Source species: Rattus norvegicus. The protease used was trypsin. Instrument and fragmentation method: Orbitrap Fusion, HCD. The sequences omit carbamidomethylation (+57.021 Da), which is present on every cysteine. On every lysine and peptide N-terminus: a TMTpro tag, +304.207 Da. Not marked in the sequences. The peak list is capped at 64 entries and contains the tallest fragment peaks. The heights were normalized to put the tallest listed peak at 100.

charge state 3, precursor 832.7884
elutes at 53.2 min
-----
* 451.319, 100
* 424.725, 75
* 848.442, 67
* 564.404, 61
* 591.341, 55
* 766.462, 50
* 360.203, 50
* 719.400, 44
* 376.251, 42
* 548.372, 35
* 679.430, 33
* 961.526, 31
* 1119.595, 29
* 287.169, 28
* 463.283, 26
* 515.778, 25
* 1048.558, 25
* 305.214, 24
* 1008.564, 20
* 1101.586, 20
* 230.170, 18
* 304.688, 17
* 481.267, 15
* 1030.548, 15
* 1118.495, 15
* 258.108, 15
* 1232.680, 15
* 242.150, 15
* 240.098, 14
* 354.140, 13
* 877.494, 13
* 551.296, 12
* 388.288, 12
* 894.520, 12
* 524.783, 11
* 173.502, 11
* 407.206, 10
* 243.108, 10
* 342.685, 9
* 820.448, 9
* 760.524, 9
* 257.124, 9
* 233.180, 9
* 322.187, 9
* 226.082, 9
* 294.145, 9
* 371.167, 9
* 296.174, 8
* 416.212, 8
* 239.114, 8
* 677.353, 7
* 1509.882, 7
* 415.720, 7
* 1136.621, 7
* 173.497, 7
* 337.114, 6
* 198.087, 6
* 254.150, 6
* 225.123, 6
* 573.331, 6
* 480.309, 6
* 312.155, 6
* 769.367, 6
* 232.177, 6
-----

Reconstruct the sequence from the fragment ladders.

The neutral mass of the precursor (m/z 832.7884, 3+) is 2495.343 Da.

Stepping through the y ions from the C-terminus, beginning from water plus a proton (19.018):
y1 451.319: +432.301 = K(+304.21)
y2 564.404: +113.085 = L/I
y3 679.430: +115.026 = D
y4 766.462: +87.032 = S
y5 894.520: +128.058 = Q
y6 1008.564: +114.044 = N
y7 1136.621: +128.057 = Q
The gap from the last y ion to the whole peptide (MH+) is 1359.73, which corresponds to residues not identified by this step

The b ladder begins at 1.007 (a proton) and is read from the N-terminus:
b1 376.251: +375.244 = A with the terminal +304.21
b2 463.283: +87.032 = S
b3 591.341: +128.058 = Q
b4 719.400: +128.059 = Q
b5 848.442: +129.042 = E
b6 961.526: +113.084 = L/I
b7 1048.558: +87.032 = S
b8 1119.595: +71.037 = A
b9 1232.680: +113.085 = L/I

b 1232.680 plus y 1136.621 differs from the neutral mass plus two protons by 128.06 = Q

Peptide match ASQQELSALQQNQSDLK; calc. mass 2495.348 Da. Telling L from I takes more than these masses.

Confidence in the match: secure, 99%
Fragment assignments: [(240.098, "QE-18 internal"), (242.150, "LQ internal"), (243.108, "QN internal"), (257.124, "QQ internal"), (258.108, "QE internal"), (305.214, "tag ion"), (371.167, "QQN internal"), (376.251, "b1"), (451.319, "y1"), (463.283, "b2"), (564.404, "y2"), (573.331, "b3-18"), (591.341, "b3"), (679.430, "y3"), (719.400, "b4"), (766.462, "y4"), (820.448, "a5"), (848.442, "b5"), (877.494, "y5-17"), (894.520, "y5"), (961.526, "b6"), (1008.564, "y6"), (1030.548, "b7-18"), (1048.558, "b7"), (1101.586, "b8-18"), (1119.595, "b8"), (1136.621, "y7"), (1232.680, "b9")]